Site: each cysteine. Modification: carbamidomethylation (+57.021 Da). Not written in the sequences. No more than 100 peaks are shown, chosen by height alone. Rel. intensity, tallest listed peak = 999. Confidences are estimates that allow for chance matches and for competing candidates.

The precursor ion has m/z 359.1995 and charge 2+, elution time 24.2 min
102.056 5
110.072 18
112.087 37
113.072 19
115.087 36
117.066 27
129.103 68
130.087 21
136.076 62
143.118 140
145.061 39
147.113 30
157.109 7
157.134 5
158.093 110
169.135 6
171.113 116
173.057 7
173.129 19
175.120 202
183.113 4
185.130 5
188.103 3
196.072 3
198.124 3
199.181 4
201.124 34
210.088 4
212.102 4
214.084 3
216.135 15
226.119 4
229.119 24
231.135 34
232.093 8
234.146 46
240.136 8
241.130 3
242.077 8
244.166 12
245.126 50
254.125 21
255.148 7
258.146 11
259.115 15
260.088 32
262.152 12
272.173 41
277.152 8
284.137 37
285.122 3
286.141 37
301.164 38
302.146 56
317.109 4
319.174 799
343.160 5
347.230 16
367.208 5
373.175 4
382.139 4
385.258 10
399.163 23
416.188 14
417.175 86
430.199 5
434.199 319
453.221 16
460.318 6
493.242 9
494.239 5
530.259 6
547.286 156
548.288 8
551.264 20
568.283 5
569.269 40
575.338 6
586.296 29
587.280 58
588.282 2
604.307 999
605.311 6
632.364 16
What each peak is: 175.12 [y1]; 262.15 [y2]; 319.17 [y3]; 434.20 [y4]; 547.29 [y5]; 604.31 [y6]; 171.11 [b2]; 157.11 [y1-H2O]; 158.09 [y1-NH3]; 245.13 [y2-NH3]; 301.16 [y3-H2O]; 302.15 [y3-NH3]; 416.19 [y4-H2O]; 417.18 [y4-NH3]; 530.26 [y5-NH3]; 586.30 [y6-H2O]; 587.28 [y6-NH3]; 143.12 [a2]; 117.07 [int. GS-CO]; 145.06 [int. GS]; 173.06 [int. DG]; 201.12 [int. ID-CO]; 229.12 [int. ID]; 242.08 [int. DGS-H2O]; 260.09 [int. DGS]; 286.14 [int. GID]; 343.16 [int. GIDG]; 373.18 [int. IDGS]; 112.09 [imm R-NH3]; 548.29 [y5 M+1]; 588.28 [y6-NH3 M+1]; 605.31 [y6 M+1]
Sequence: IGIDGSR
Assignment confidence: 99%
Modifications: none | Explained intensity: 82% | Bonds covered: 6 of 6 | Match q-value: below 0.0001 | Observed mass: 716.384 Da

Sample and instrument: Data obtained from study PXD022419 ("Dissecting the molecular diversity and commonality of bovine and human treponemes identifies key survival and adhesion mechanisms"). The digesting enzyme was trypsin. What were the spectra measured on? Q Exactive.